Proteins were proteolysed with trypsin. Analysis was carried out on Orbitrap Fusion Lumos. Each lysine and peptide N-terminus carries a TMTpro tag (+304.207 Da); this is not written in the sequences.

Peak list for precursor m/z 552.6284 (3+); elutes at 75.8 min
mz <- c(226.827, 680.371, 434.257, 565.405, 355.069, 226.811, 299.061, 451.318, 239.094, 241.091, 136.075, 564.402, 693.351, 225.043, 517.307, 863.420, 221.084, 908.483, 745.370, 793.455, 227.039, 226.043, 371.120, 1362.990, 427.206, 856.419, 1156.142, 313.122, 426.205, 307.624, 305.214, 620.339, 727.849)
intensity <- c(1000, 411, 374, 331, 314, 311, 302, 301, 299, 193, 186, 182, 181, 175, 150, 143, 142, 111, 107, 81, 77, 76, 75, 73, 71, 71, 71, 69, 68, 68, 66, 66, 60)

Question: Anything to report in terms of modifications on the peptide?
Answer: No, none.

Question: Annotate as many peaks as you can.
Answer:
Y immonium	136.075
cleaved tag	305.214
b1	434.257
y4	517.307
b2	620.339
y5	680.371
y6	793.455
b4	863.420
y7	908.483

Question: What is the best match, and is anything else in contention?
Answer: EWQDIYTQLR (very high)

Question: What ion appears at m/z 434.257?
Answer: For m/z 434.257, the assignment is b1: the first residue (E), charge 1+.

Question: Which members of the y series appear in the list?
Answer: y4, y5, y6 and y7.

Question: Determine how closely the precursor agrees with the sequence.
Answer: The calculated m/z is 552.6286, so the error is -0.4 ppm.

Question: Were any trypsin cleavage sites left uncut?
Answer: Zero.